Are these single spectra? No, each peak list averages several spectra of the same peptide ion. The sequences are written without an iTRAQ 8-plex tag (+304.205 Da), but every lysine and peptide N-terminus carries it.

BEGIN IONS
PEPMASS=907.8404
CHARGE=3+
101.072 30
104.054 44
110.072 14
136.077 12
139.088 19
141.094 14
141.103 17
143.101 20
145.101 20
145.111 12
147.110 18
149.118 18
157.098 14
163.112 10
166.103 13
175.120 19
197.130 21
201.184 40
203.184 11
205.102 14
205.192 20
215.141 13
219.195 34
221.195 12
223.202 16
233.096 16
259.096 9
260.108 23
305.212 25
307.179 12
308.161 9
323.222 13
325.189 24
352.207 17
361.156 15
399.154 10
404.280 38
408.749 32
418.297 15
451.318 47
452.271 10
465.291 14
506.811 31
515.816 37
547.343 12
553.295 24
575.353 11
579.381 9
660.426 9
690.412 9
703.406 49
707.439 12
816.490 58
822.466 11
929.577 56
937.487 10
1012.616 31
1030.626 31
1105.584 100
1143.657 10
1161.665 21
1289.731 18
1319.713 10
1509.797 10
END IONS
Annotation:
101.072 → imm(Q)
104.054 → imm(M)
197.130 → int(LT-H2O)
205.102 → int(TM-CO)
215.141 → int(LT)
233.096 → int(TM)
260.108 → int(MQ)
305.212 → cleaved tag
361.156 → int(TMQ)
399.154 → int(PADD)
404.280 → b(1)
451.318 → y(1)
553.295 → y(7)++
575.353 → b(3)
579.381 → y(2)
690.412 → y(3)-NH3
703.406 → b(4)
707.439 → y(3)
816.490 → b(5)
822.466 → y(4)
929.577 → b(6)
937.487 → y(5)
1012.616 → b(7)-H2O
1030.626 → b(7)
1105.584 → y(7)
1143.657 → b(8)-H2O
1161.665 → b(8)
1289.731 → b(9)
1319.713 → y(9)
Best match: VGNQLLTMQITLPADDQQK [firm]
PTMs: only the fixed ones
Chemical formula: C104[13C]14H201N31[15N]2O37S
Share of listed intensity explained: 56%
Bonds covered: 15 of 18
Protein match: Inner membrane lipoprotein DcrB (dcrB, P0AEE1)
Protein positions: 152-170
Organism: Escherichia coli
Stretches of unproven order: G2-N3, T11-L12, P13-A14

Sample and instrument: Species: Escherichia coli. Fragmentation: HCD.